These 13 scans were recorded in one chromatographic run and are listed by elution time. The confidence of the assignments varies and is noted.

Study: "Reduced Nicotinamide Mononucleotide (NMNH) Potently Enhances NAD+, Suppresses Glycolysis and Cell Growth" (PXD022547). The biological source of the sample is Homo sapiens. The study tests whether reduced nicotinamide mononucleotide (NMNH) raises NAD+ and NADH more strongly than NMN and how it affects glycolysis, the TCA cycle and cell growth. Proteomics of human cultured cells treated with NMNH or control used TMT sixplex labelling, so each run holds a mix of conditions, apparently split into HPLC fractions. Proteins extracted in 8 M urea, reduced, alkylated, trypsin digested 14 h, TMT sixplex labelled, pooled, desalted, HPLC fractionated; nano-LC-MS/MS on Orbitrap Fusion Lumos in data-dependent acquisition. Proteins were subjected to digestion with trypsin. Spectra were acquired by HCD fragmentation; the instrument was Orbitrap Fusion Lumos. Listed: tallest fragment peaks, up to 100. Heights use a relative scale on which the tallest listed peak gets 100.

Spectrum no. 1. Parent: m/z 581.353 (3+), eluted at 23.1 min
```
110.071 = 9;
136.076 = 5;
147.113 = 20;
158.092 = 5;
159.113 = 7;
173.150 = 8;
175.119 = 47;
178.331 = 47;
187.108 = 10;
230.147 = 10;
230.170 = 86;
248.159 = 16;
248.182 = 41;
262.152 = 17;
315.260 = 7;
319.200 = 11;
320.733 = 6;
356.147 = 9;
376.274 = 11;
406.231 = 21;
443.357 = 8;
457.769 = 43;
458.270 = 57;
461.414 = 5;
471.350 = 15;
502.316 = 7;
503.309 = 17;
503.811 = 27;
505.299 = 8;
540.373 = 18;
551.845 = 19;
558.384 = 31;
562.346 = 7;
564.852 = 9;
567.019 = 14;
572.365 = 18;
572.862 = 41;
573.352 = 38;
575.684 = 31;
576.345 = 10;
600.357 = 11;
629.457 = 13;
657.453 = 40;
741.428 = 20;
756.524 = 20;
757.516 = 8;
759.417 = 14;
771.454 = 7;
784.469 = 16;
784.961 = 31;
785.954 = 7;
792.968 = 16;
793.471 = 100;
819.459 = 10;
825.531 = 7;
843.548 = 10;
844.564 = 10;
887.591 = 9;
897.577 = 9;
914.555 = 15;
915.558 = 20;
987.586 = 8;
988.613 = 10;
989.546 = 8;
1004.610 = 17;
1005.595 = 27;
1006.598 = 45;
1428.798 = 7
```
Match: no reliable match

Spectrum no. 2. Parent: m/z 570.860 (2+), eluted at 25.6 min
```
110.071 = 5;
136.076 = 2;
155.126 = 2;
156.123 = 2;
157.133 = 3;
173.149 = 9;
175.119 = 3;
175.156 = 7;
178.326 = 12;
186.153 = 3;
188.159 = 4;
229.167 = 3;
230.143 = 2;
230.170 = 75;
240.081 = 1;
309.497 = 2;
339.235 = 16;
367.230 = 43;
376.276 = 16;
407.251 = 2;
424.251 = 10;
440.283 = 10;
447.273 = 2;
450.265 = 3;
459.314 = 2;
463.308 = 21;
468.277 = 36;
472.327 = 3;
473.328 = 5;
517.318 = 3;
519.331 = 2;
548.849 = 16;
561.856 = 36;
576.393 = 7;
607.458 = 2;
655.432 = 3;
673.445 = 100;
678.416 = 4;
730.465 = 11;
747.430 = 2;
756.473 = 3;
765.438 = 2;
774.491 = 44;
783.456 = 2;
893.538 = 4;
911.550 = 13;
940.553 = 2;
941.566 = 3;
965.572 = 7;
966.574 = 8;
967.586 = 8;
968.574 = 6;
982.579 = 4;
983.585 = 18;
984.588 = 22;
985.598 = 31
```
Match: none found

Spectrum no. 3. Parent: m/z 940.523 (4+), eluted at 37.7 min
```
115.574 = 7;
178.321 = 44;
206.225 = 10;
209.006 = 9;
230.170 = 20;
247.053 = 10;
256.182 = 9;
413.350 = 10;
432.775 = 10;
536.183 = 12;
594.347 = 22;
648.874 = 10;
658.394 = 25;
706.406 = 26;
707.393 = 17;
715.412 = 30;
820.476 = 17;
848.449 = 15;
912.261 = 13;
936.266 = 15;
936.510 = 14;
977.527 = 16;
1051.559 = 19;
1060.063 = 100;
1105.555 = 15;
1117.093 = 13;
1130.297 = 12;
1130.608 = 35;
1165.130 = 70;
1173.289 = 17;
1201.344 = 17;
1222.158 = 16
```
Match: unknown

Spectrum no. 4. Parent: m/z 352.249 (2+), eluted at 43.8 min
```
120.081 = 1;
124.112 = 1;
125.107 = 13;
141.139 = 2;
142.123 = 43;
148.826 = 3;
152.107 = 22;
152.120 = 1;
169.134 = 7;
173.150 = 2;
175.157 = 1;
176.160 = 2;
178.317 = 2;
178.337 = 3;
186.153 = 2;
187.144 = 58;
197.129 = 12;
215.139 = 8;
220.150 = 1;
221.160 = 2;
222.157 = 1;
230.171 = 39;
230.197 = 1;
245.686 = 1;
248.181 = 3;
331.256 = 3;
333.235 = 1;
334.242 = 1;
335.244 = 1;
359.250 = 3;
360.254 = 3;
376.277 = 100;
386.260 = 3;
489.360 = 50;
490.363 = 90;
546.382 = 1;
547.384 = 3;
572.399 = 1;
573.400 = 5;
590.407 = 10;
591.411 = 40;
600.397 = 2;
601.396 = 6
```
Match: unassigned

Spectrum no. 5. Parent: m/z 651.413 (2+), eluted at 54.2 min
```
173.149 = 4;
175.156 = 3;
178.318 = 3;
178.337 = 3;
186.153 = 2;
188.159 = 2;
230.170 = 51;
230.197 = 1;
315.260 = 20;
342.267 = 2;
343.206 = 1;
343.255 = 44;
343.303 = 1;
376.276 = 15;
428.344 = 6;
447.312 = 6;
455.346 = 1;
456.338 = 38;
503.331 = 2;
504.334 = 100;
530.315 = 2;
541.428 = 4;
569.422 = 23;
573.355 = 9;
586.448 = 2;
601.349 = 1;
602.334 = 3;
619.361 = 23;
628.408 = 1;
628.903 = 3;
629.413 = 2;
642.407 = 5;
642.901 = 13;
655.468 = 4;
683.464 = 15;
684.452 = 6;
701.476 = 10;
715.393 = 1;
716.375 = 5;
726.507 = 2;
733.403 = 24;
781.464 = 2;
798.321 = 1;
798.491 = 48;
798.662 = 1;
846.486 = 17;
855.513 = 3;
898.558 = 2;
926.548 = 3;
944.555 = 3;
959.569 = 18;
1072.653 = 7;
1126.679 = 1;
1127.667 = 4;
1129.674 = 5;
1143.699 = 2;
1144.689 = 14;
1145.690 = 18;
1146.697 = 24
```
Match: no peptide assigned

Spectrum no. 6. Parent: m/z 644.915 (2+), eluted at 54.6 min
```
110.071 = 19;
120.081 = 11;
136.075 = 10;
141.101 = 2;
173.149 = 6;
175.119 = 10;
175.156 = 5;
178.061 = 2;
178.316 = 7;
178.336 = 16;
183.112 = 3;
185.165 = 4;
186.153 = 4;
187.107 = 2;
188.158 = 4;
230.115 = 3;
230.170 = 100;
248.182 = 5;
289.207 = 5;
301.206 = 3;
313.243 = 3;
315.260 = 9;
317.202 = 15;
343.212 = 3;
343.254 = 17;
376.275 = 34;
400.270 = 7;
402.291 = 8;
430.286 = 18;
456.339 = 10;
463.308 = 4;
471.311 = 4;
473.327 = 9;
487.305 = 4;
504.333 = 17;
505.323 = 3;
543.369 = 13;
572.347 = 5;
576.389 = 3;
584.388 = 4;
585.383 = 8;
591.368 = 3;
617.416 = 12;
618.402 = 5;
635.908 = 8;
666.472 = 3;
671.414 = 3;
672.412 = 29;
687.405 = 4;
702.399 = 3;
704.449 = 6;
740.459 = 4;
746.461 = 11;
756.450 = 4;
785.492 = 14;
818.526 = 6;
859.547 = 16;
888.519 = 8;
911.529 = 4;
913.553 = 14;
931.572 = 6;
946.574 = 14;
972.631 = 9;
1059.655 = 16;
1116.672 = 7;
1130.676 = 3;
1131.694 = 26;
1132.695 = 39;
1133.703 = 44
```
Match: (tmt)-LISELQK(tmt)
ID confidence: 0.80
Alternative assignments: none found
Fragment assignments: 376.275 is y1, 504.333 is y2, 617.416 is y3, 746.461 is y4, 946.574 is y6, 343.254 is b1, 456.339 is b2, 543.369 is b3, 672.412 is b4, 785.492 is b5, 913.553 is b6, 487.305 is y2-17, 315.260 is a1, 635.908 is precursor-18^2, 230.170 is cleaved tag

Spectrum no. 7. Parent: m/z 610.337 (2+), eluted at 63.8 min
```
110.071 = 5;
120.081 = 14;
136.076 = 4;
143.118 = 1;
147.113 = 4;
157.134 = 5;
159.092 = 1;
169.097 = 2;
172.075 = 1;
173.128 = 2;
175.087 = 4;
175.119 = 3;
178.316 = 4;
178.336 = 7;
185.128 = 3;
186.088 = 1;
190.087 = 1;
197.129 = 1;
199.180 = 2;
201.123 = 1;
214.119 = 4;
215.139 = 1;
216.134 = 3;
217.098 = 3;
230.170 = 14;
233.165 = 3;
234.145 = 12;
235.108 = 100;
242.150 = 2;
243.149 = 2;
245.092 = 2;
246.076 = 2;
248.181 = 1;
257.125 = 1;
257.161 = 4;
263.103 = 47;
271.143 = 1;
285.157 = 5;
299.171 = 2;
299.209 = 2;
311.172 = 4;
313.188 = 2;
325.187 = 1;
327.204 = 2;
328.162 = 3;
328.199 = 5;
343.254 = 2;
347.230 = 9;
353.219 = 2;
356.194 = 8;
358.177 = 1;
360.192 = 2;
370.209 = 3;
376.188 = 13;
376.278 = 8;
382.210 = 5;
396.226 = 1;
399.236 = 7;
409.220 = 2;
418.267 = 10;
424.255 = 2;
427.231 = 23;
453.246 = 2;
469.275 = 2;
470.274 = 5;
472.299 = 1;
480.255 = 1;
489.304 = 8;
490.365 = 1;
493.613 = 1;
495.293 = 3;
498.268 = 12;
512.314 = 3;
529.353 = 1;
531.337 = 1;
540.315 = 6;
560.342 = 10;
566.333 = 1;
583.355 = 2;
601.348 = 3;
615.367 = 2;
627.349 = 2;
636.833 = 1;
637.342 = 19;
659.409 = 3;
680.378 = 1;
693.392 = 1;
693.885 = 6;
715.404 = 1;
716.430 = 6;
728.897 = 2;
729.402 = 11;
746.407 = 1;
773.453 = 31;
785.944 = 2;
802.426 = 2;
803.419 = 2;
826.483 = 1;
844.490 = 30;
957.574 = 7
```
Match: no reliable match

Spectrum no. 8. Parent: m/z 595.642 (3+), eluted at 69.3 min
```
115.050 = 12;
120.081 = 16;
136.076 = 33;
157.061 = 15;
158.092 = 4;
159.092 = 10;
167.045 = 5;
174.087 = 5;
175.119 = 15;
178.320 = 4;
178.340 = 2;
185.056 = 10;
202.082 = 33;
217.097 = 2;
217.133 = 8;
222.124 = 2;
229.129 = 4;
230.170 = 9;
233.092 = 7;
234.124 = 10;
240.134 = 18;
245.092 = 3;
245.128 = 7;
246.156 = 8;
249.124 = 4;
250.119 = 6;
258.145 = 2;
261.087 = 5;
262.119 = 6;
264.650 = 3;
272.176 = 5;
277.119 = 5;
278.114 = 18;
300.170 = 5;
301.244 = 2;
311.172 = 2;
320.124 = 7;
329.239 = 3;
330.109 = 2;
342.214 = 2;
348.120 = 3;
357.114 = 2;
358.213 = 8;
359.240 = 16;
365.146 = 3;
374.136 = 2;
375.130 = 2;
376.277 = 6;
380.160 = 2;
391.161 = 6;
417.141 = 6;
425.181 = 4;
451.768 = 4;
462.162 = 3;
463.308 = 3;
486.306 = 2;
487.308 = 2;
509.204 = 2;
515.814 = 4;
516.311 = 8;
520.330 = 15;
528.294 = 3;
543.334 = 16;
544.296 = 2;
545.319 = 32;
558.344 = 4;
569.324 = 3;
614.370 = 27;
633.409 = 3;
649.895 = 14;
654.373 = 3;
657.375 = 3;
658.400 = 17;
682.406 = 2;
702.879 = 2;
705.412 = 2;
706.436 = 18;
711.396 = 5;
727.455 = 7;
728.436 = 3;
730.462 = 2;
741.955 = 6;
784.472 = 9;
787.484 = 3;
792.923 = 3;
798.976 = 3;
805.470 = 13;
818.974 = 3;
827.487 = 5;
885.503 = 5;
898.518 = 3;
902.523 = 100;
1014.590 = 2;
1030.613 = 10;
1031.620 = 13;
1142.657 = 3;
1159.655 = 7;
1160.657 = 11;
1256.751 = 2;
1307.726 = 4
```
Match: no confident match

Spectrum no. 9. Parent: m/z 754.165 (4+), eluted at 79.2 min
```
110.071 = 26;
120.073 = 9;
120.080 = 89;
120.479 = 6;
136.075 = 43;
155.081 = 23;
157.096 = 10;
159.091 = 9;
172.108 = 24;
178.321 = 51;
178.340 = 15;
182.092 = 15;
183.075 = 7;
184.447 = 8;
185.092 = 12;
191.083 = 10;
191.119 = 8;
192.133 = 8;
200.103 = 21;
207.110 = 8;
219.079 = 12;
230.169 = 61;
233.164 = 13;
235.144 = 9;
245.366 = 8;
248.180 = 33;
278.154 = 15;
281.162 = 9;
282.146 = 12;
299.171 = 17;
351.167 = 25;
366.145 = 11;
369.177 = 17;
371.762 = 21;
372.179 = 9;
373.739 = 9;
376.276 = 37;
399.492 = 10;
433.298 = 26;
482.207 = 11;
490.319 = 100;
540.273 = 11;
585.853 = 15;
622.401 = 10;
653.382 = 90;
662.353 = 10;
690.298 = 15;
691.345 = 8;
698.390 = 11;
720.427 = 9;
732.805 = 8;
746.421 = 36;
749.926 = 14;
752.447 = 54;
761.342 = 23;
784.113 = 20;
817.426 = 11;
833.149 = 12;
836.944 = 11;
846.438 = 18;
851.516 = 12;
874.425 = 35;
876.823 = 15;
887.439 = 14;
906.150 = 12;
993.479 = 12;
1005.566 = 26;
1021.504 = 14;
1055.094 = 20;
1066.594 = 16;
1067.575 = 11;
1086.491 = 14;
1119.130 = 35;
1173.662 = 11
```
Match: unidentified

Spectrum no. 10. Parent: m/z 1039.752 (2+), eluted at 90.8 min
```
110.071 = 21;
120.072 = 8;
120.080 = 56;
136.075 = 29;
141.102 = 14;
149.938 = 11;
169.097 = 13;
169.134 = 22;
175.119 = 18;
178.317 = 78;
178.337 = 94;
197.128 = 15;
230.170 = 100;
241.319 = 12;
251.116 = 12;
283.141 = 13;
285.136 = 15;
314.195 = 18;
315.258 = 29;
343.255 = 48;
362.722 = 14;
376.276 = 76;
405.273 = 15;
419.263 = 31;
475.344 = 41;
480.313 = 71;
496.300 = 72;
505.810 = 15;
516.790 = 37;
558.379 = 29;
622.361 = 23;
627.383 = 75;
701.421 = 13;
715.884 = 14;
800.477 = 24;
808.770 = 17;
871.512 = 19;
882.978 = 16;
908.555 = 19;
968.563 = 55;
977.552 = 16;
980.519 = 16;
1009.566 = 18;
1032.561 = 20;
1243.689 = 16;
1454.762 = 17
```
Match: not identified

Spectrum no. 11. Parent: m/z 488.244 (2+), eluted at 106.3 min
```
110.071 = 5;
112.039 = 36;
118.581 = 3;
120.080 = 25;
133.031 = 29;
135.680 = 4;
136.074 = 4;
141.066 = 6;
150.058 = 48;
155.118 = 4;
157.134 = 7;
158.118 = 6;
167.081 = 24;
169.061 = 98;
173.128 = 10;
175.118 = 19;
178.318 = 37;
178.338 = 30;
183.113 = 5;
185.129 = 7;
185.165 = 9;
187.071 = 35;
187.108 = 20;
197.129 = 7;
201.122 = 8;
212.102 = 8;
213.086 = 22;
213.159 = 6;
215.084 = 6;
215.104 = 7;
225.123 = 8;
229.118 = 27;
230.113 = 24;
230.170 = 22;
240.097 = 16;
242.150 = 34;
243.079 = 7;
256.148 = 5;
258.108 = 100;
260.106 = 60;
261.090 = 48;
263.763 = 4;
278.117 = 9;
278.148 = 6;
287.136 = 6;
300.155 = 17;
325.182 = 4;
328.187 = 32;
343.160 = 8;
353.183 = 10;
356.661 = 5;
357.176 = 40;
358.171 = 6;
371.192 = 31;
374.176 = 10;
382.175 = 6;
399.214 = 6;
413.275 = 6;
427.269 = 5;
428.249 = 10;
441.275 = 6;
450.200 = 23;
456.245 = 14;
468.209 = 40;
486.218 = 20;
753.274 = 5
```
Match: unassigned

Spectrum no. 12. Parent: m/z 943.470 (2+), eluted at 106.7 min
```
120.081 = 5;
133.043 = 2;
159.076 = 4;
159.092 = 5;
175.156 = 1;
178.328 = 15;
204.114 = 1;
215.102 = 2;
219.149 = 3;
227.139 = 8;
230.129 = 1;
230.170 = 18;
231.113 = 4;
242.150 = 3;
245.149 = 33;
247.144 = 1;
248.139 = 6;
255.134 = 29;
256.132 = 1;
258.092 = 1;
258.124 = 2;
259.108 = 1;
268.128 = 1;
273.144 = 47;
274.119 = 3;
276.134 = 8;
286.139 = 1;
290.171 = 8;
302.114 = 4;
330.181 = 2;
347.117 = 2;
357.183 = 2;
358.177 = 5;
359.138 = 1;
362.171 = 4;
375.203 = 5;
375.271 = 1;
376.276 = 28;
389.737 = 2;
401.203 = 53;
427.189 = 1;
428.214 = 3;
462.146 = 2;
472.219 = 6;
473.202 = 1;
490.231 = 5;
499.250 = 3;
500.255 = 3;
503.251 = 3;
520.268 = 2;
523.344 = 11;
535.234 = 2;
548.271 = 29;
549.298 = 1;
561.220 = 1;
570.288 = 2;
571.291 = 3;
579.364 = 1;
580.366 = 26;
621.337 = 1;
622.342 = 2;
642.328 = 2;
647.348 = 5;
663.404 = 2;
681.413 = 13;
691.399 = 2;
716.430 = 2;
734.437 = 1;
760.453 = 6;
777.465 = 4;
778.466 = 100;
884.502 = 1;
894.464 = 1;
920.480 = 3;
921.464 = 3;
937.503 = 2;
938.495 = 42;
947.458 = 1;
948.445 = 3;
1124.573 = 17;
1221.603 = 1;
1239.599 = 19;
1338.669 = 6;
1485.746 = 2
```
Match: unidentified

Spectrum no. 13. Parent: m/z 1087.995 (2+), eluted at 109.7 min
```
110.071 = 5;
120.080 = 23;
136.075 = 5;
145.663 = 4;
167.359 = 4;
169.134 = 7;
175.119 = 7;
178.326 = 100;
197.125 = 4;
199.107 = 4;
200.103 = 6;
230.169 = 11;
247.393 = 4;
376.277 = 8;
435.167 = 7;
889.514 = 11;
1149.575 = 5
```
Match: unassigned